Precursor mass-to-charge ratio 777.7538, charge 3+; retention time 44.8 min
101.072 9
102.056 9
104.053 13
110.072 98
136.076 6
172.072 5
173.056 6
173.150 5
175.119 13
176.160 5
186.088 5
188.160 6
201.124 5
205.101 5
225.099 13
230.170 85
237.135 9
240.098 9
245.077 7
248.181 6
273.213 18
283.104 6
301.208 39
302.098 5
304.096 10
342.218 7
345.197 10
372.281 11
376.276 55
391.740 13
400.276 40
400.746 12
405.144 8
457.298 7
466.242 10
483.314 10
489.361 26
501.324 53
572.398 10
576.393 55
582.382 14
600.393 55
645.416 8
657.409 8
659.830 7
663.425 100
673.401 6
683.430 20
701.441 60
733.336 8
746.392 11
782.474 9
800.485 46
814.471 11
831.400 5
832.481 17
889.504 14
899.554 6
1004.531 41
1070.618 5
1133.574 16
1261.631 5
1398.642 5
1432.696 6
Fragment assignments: 376.276 (y1) | 489.361 (y2) | 576.393 (y3) | 663.425 (y4) | 800.485 (y5) | 400.746 (y5^2) | 899.554 (y6) | 1070.618 (y8) | 301.208 (b1) | 400.276 (b2) | 501.324 (b3) | 600.393 (b4) | 701.441 (b5) | 832.481 (b6) | 889.504 (b7) | 1004.531 (b8) | 1133.574 (b9) | 1261.631 (b10) | 1432.696 (b12) | 645.416 (y4-H2O) | 782.474 (y5-H2O) | 391.740 (y5-H2O^2) | 483.314 (b3-H2O) | 582.382 (b4-H2O) | 683.430 (b5-H2O) | 814.471 (b6-H2O) | 273.213 (a1) | 372.281 (a2) | 572.398 (a4) | 172.072 (int(GN)) | 173.056 (int(GD)) | 186.088 (int(QG)) | 201.124 (int(VT)) | 225.099 (int(HS)) | 237.135 (int(VH)) | 245.077 (int(DE)) | 302.098 (int(GDE)) | 304.096 (int(MGD)) | 405.144 (int(TMGD)) | 101.072 (immonium Q) | 102.056 (immonium E) | 104.053 (immonium M) | 110.072 (immonium H) | 230.170 (cleaved tag)
Call: [+229.1629]-AVTVTMGDEQGNVHSSLK[+229.1629] [99%]
Formula: C93[13C]8H169N25[15N]2O33S; Mass error: +3.8 ppm; Intensity explained: 88%; Cleavages seen: 16 of 17; From protein: Ryanodine receptor 1 (Ryr1, E9PZQ0); Position in protein: 1472-1489; Neutral mass: 2330.240 Da; Order taken from the database: G11-N12

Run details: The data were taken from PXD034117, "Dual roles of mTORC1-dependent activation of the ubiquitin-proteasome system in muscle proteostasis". Sample origin: Mus musculus. Experimental condition: material: skeletal muscle. Proteins were proteolysed with trypsin. The instrument in this experiment was Q Exactive HF.